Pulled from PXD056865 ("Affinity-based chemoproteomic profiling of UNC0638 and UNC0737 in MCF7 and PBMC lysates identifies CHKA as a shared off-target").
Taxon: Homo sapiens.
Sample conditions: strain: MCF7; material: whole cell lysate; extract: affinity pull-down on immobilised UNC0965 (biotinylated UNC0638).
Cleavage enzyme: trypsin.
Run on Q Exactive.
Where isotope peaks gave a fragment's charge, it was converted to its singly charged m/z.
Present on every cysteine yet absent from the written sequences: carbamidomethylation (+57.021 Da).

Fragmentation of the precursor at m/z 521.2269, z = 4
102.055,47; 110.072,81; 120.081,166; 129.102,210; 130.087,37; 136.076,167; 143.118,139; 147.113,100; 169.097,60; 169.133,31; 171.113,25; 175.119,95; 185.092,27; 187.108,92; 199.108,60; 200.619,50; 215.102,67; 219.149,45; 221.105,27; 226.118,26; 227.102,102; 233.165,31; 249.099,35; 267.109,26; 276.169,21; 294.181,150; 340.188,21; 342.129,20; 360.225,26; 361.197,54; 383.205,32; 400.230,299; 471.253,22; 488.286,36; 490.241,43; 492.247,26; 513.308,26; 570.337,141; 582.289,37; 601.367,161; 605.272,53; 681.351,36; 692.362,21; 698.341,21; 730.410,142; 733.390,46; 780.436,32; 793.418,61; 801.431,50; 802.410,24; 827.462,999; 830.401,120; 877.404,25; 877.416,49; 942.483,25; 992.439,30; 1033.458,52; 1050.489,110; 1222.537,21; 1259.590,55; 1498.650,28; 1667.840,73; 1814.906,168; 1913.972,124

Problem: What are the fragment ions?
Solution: 102.06: imm E | 110.07: imm H | 120.08: imm F | 143.12: a2 | 171.11: b2 | 175.12: y1 | 361.20: y2 | 490.24: y3 | 605.27: y4 | 877.42: y7 | 992.44: y8 | 1222.54: y10 | 1498.65: y12

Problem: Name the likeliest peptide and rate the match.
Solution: AVEHM[Oxidation]FETEDGSKDEWR - very strong

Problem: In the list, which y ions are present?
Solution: y1, y2, y3, y4, y7, y8, y10 and y12.